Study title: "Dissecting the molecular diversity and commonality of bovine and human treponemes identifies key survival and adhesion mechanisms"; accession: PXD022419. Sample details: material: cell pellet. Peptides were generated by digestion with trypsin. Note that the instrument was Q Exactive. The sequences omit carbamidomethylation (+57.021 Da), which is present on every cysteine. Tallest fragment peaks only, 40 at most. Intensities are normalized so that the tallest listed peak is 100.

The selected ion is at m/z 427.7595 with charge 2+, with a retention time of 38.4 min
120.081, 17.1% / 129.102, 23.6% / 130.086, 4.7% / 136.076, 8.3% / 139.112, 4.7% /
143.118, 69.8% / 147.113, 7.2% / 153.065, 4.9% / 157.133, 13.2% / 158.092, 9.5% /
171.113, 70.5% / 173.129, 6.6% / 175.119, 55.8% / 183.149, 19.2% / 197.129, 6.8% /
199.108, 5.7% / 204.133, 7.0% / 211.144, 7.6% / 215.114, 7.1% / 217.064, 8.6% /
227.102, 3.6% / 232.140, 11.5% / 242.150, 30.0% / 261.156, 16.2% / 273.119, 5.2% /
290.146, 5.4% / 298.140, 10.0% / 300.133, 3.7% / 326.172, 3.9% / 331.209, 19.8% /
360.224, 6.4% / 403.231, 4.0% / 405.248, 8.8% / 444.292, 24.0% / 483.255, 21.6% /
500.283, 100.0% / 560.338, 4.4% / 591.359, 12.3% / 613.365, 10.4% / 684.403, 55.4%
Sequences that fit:
  AVAIPIDR (confidence 0.99)
Mods: none | Formula: C38H67N11O11 | Theoretical neutral mass: 853.5022 Da | Precursor mass error: +2.7 ppm | Explained intensity: 66% | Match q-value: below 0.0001 | Precursor neutral mass: 853.504 Da | Order not shown by the fragments: A1-V2
Peak annotations:
m/z 143.12: a2
m/z 158.09: y1-NH3
m/z 171.11: b2
m/z 175.12: y1
m/z 183.15: internal-IP-CO
m/z 211.14: internal-IP
m/z 242.15: b3
m/z 273.12: y2-NH3
m/z 290.15: y2
m/z 326.17: internal-PID
m/z 403.23: y3
m/z 483.26: y4-NH3
m/z 500.28: y4
m/z 613.37: y5
m/z 684.40: y6